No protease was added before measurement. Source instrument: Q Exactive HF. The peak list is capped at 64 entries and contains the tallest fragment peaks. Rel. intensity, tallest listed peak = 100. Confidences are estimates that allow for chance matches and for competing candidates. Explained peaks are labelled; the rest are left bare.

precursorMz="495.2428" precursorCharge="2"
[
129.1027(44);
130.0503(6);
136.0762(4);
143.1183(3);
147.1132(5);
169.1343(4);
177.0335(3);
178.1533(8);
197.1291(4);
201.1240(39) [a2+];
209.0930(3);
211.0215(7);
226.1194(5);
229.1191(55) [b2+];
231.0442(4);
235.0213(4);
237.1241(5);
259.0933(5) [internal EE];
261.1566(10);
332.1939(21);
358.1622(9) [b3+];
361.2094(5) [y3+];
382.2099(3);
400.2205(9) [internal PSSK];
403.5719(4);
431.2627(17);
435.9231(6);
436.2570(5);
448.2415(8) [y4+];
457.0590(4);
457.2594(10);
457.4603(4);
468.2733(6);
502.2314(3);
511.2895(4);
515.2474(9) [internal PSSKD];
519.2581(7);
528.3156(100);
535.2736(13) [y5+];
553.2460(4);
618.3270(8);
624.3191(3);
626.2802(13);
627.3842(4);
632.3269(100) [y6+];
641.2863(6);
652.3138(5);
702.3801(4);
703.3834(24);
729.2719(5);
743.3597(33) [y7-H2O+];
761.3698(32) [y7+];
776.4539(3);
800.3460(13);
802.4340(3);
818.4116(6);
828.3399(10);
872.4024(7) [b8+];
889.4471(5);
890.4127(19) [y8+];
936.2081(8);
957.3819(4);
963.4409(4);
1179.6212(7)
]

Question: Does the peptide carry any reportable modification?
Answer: No reportable modification.

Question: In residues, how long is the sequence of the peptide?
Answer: It has 9 residues.

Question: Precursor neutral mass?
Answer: With 1.00728 as the proton mass, (m/z − 1.00728) × 2 = 988.471 Da.

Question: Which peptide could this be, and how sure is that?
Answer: VEEPSSKDV
Confidence: near certain